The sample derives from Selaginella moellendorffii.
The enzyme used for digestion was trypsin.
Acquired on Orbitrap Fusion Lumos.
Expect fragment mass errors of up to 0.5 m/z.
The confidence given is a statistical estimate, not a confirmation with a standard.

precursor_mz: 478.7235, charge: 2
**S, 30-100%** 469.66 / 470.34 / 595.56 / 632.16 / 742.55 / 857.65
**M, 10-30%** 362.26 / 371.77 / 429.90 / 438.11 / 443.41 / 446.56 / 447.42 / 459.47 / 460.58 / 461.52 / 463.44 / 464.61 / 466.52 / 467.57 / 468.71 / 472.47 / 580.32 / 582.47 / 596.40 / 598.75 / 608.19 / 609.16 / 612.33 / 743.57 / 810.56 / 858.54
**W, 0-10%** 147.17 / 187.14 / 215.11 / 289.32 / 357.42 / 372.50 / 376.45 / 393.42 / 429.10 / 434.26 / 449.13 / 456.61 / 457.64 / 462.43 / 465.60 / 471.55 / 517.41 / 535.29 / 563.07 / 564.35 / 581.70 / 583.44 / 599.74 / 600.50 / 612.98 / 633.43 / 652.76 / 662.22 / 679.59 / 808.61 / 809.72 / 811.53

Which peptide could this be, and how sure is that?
{"VDM[Oxidation]SDFVK": 0.98}

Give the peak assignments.
469.66 (parent-H2O++), 742.55 (y6), 857.65 (y7), 595.56 (y5), 743.57 (y6 13C), 810.56 (b7), 858.54 (y7 13C), 371.77 (y6++), 362.26 (b3), 596.40 (y5 13C), 393.42 (y3), 811.53 (b7 13C), 215.11 (b2), 376.45 (y3-NH3), 147.17 (y1), 564.35 (b5)

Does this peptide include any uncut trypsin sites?
Zero.

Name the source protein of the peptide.
Small ribosomal subunit protein uS9c (SELMODRAFT_17072, D8T2X0), residues 18 to 25; it is shared, with other genes numbering 1.

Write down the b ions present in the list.
b2, b3, b5 and b7.

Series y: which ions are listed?
y1, y3, y5, y6 and y7.